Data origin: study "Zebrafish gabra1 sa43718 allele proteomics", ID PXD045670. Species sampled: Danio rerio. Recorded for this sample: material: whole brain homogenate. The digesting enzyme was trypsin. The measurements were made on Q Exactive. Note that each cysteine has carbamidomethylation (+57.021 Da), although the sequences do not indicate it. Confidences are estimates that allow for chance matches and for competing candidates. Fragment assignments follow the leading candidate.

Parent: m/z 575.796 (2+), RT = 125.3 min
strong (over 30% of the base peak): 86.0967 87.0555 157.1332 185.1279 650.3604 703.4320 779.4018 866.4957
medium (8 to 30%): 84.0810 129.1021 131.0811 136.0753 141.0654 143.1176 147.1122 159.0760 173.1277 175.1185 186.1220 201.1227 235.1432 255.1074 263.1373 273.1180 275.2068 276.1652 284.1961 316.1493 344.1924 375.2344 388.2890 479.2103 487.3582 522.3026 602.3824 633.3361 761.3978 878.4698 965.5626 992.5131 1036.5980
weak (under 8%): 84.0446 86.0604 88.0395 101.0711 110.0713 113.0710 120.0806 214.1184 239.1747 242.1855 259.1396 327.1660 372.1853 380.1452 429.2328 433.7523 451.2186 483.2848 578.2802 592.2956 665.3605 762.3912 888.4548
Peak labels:
84.0446	E-H2O immonium
87.0555	N immonium
101.0711	Q immonium
120.0806	F immonium
131.0811	a2+
141.0654	b2-H2O+
159.0760	b2+
175.1185	y1+
255.1074	b3-H2O+
259.1396	y2-NH3+
273.1180	b3+
276.1652	y2+
344.1924	a4+
372.1853	b4+
375.2344	y3+
522.3026	y4+
633.3361	y5-NH3+
650.3604	y5+
761.3978	y6-H2O+
779.4018	y6+
878.4698	y7+
992.5131	y8+
Assignment: GTNVEQFVTR
Assignment confidence: very strong
Alternatives: none in contention
Modified residues: none
Formula: C49H79N15O17
Monoisotopic mass: 1149.5778 Da
Matched intensity: 38%
Taxon: Danio rerio
Observed mass: 1149.577 Da
Probable second peptide in the scan: IAVYTDVLKK (2+, m/z 575.35): y1+ 147.1122, b2+ 185.1279, y2+ 275.2068, b3+ 284.1961, y3+ 388.2890, y4+ 487.3582, y5+ 602.3824, y6+ 703.4320, y7+ 866.4957, y8+ 965.5626, y9+ 1036.5980